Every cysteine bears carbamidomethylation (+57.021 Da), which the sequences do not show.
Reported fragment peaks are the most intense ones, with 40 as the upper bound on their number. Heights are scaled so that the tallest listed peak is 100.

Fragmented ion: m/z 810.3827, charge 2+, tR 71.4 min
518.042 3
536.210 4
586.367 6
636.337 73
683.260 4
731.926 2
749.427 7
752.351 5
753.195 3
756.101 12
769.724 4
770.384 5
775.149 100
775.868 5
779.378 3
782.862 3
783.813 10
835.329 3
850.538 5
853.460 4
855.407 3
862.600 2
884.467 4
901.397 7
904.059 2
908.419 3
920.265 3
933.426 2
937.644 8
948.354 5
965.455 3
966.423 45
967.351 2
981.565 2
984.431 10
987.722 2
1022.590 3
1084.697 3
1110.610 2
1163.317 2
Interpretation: (fo)-GSFTDFSTIPSSAFK, outside chance
Precursor neutral mass: 1618.751 Da
Annotation:
518.042 3 ?
536.210 4 b5
586.367 6 ?
636.337 73 y6
683.260 4 b6
731.926 2 ?
749.427 7 y7
752.351 5 ?
753.195 3 ?
756.101 12 ?
769.724 4 ?
770.384 5 ?
775.149 100 ?
775.868 5 ?
779.378 3 ?
782.862 3 ?
783.813 10 ?
835.329 3 ?
850.538 5 ?
853.460 4 ?
855.407 3 ?
862.600 2 ?
884.467 4 ?
901.397 7 ?
904.059 2 ?
908.419 3 ?
920.265 3 ?
933.426 2 ?
937.644 8 ?
948.354 5 ?
965.455 3 ?
966.423 45 b9-H2O
967.351 2 ?
981.565 2 ?
984.431 10 b9
987.722 2 ?
1022.590 3 ?
1084.697 3 ?
1110.610 2 ?
1163.317 2 ?

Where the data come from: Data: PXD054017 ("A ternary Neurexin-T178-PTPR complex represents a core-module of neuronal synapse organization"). Species listed for the study: Mus musculus and Rattus norvegicus. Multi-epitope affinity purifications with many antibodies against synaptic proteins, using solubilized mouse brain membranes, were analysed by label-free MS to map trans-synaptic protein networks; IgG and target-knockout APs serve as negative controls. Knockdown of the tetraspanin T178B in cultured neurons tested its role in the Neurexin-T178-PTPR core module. Conditions of this sample: material: brain membrane fraction; treatment: affinity purification with anti-GBRA1; method: Orbitrap Elite, CID top10. The protein sample was treated with trypsin for digestion.